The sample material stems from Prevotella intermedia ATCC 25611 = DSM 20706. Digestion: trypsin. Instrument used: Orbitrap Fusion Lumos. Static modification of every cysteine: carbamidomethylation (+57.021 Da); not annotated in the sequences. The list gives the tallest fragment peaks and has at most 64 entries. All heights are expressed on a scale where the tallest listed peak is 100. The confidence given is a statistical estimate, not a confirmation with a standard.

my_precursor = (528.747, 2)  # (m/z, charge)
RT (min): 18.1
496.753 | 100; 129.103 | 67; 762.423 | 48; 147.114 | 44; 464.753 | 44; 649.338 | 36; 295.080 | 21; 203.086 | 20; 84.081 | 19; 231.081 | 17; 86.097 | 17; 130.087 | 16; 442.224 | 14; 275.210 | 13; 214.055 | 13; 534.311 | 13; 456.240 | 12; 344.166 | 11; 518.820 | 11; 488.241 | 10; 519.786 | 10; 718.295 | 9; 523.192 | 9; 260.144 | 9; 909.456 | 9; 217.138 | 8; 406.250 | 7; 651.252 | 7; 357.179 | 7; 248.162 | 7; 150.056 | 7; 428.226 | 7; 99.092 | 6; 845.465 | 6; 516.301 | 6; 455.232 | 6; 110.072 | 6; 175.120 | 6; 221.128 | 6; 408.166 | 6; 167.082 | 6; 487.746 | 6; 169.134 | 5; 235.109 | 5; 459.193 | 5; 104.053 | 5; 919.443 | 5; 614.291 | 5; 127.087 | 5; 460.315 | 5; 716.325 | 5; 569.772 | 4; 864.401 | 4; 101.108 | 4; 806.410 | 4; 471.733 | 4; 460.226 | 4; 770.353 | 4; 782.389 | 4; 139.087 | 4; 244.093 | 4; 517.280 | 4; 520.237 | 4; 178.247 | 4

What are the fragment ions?
immonium K-NH3 (84.081), immonium L/I (86.097), immonium K (101.108), immonium M (104.053), y_1-H2O (129.103), y_1-NH3 (130.087), y_1 (147.114), b_2-CH4SO (231.081), y_2 (275.210), b_2 (295.080), b_3-CH4SO (344.166), int(IDQ) (357.179), y_3 (406.250), b_3 (408.166), y_7 2+ (455.232), b_4-CH4SO (459.193), parent-CH4SO 2+ (496.753), y_4-H2O (516.301), y_4-NH3 (517.280), parent-NH3 2+ (520.237), b_4 (523.192), y_4 (534.311), y_5 (649.338), b_5 (651.252), b_6-CH4SO (718.295), y_6 (762.423), y_7-CH4SO (845.465), y_7 (909.456)

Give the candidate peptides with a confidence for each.
M[Oxidation]M[Oxidation]IDQMKK
Est. probability: 99%

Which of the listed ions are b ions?
b2, b3, b4 and b5.

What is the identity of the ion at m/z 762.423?
Identity of m/z 762.423: y_6 - the last 6 residues (IDQMKK), charge 1+.

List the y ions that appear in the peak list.
y1, y2, y3, y4, y5, y6 and y7.

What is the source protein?
DUF4412 domain-containing protein (CTI16_10410, A0A2G8I1T1), residues 232 to 239 (other genes whose proteins hold it: 12).